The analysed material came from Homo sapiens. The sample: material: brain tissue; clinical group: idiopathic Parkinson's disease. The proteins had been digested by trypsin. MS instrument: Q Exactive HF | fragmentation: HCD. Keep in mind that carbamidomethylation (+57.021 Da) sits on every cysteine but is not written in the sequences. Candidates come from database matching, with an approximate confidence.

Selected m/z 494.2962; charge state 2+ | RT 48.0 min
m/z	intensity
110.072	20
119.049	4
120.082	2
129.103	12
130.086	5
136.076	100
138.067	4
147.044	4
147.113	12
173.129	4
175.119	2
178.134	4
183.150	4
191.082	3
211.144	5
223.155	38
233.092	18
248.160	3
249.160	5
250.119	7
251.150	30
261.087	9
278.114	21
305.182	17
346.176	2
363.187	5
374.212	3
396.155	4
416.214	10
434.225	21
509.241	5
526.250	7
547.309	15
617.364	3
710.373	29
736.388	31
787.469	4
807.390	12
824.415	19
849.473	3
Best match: VTGIITQGAK [probable]
Modifications: none
Precursor mass error: +1.8 ppm
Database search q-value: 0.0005
Protein: EGF-like repeat and discoidin I-like domain-containing protein 3 (EDIL3, O43854)
Protein positions: 388-397
Protein's organism: Homo sapiens
Measured neutral mass: 986.578 Da
Annotated peaks: 129.103 = y1-H2O; 130.086 = y1-NH3; 147.113 = y1; 173.129 = a2; 617.364 = y6; 787.469 = y8
Looks chimeric with: YNYIEGTK [z=2] - 248.160 = y2; 278.114 = b2; 305.182 = y3; 434.225 = y4; 547.309 = y5; 710.373 = y6; 824.415 = y7